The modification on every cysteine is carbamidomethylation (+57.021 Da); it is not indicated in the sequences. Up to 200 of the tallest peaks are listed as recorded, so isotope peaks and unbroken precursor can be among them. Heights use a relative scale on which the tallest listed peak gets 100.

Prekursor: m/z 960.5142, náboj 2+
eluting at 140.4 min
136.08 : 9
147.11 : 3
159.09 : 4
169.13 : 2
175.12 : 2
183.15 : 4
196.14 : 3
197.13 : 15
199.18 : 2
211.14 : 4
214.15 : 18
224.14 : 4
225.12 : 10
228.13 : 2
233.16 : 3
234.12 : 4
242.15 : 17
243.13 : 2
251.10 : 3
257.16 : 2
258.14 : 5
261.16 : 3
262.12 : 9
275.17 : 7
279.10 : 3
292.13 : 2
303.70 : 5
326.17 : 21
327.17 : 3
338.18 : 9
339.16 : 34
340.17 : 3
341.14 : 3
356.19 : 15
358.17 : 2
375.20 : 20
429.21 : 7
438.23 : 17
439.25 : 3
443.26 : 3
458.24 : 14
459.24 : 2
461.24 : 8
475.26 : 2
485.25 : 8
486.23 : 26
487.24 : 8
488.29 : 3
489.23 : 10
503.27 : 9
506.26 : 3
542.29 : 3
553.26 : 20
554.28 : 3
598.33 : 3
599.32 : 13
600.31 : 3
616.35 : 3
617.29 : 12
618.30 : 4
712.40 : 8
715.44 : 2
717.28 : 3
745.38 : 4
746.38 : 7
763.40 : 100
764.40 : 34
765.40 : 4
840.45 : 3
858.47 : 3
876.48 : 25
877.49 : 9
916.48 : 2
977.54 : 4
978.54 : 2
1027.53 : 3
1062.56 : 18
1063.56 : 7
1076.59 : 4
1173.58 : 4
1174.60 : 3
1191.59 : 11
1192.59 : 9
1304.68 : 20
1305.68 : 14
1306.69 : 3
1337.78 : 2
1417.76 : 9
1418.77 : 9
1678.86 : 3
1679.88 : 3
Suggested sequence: QLNFLLEWLPIDYQK
Confidence in the match: 99%
Mods: none; Chemical formula: C93H138N20O24; Mass error: -2.8 ppm; Matched intensity: 86%; Bond coverage: 12 of 14; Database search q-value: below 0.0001; Protein's organism: Streptococcus mutans
Annotated peaks:
136.08	imm Y
147.11	y1
159.09	imm W
183.15	internal-LP-CO
211.14	internal-LP
214.15	a2
224.14	b2-H2O
225.12	b2-NH3
228.13	internal-LN
233.16	internal-FL-CO
234.12	internal-NF-CO
242.15	b2
243.13	internal-LE
251.10	internal-DY-CO
257.16	y2-H2O
258.14	y2-NH3
261.16	internal-FL
262.12	internal-NF
275.17	y2
279.10	internal-DY
292.13	internal-YQ
326.17	internal-PID
327.17	internal-PID isotope
338.18	b3-H2O
339.16	b3-NH3
340.17	b3-NH3 isotope
356.19	b3
375.20	internal-LNF
429.21	internal-LEW
438.23	y3
475.26	a4
485.25	b4-H2O
486.23	b4-NH3
487.24	b4-NH3 isotope
488.29	internal-LNFL
489.23	internal-PIDY
503.27	b4
542.29	internal-LLEW
553.26	y4
598.33	b5-H2O
599.32	b5-NH3
616.35	b5
712.40	b6-NH3
745.38	y6-H2O
746.38	y6-NH3
763.40	y6
764.40	y6 isotope
765.40	y6 2nd isotope
840.45	b7-H2O
858.47	b7
876.48	y7
877.49	y7 isotope
1027.53	b8-NH3
1062.56	y8
1063.56	y8 isotope
1173.58	y9-H2O
1174.60	y9-NH3
1191.59	y9
1192.59	y9 isotope
1304.68	y10
1305.68	y10 isotope
1306.69	y10 2nd isotope
1417.76	y11
1418.77	y11 isotope
1678.86	y13
1679.88	y13 isotope

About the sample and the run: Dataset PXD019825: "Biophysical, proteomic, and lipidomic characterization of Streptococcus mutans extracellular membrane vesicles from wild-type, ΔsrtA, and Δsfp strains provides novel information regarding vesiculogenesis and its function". Derived from Streptococcus mutans serotype C. Sample details: material: cytoplasmic membrane; medium: Terleckyj defined medium; genotype: sfp deletion. Digestion: trypsin. Instrument for these spectra: Q Exactive HF.